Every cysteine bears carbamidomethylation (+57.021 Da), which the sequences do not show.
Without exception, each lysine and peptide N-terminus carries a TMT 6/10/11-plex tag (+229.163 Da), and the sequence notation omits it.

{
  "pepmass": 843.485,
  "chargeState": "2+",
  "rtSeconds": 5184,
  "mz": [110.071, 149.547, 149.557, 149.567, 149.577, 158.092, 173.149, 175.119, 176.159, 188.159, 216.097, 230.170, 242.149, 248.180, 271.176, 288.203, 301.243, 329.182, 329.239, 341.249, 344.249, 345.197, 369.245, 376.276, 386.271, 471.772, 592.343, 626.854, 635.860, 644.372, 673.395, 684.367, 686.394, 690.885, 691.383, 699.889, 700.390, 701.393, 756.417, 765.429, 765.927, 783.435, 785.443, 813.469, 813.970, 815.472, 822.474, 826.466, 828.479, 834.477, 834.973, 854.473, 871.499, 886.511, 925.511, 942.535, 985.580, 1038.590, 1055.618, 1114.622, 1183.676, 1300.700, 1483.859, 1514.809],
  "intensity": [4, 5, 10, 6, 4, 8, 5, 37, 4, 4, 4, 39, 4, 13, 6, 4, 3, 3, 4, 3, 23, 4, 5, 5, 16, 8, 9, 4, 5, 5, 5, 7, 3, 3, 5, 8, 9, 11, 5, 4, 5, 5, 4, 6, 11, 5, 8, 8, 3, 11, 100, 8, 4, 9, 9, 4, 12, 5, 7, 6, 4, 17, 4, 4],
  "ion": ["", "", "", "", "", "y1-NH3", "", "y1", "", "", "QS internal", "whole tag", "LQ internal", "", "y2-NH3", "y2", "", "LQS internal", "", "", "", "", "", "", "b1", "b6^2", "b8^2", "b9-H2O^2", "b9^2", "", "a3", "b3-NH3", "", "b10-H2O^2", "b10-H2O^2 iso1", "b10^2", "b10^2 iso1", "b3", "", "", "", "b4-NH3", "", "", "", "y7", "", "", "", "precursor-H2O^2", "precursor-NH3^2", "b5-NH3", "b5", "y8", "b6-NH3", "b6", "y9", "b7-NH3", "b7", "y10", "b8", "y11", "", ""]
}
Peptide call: RWEVAALQSQLR, probability 0.99
Calculated mass: 1684.9576 Da
Bonds covered: 11 of 11
Observed mass: 1684.955 Da

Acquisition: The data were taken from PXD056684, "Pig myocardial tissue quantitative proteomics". Origin (species): Sus scrofa domesticus. The proteins had been digested by trypsin. Note that the data were acquired on Orbitrap Fusion with HCD fragmentation.